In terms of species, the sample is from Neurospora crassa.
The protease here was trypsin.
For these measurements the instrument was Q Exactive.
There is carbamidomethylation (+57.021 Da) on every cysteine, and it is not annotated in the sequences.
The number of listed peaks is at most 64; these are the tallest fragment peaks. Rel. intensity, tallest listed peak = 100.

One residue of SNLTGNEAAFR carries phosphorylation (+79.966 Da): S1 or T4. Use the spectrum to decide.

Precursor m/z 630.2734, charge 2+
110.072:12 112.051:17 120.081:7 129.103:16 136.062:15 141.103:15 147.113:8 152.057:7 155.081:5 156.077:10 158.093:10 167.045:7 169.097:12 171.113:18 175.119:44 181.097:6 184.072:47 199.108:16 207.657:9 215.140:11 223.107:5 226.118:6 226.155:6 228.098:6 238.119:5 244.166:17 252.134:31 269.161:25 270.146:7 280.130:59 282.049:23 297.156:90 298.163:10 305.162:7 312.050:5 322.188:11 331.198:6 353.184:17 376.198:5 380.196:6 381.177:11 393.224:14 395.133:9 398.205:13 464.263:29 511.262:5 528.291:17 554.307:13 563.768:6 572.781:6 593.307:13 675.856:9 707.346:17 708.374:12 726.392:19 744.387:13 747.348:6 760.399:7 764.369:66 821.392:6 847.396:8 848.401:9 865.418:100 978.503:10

S1 accounts for b2 at 282.049, y8 at 865.418 and y9 at 978.503, which T4 cannot do. Modified at S1: S[Phospho]NLTGNEAAFR.

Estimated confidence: almost certain, 99%
Assignments: y8 865.418; y5 2+ 297.156; y7 764.369; b2-H3PO4 184.072; y1 175.119; y4 464.263; b2 282.049; y6 707.346; y3 393.224; y5 593.307; b4-H3PO4 398.205; y2 322.188; int(LT) 215.140; y9 978.503; y1-NH3 158.093; b3 395.133; imm. F 120.081; y2-NH3 305.162; y7-NH3 747.348; y3-NH3 376.198